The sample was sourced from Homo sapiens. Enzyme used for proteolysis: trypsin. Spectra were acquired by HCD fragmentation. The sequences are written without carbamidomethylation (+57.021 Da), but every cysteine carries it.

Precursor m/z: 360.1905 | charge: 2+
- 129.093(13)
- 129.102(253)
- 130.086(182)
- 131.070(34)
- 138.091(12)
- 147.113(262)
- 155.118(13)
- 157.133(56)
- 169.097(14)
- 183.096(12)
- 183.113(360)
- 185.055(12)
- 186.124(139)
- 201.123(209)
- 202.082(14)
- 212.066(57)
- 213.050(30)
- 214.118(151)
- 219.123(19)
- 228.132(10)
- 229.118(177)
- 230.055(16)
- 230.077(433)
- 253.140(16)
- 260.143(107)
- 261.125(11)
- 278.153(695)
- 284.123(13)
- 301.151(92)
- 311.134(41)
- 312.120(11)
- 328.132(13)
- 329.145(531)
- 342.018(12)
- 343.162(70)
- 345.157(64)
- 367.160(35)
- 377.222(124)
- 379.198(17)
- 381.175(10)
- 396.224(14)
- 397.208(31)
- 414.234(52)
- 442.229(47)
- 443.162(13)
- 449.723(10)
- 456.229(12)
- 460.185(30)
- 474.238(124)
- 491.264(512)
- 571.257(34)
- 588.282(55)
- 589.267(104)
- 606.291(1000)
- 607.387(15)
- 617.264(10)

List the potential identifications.
LDNVMK
ID confidence: 98%
Other contenders: nothing close

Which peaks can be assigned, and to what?
ion	m/z
y5	606.291
y2	278.153
internal DNV	329.145
y4	491.264
internal DN	230.077
y1	147.113
y1-18	129.102
a2	201.123
y1-17	130.086
b2	229.118
internal NV	214.118
internal NV-28	186.124
y4-17	474.238
y3	377.222
y2-18	260.143
y5-17	589.267
b3	343.162
internal NVM	345.157
y5-18	588.282
a4	414.234
b4	442.229
internal DNVM	460.185
internal DN-28	202.082
y2-17	261.125

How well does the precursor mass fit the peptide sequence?
Computed m/z 360.1915, giving -2.7 ppm error.

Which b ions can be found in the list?
b2, b3 and b4.

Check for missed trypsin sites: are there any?
It has none.

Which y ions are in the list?
y1, y2, y3, y4 and y5.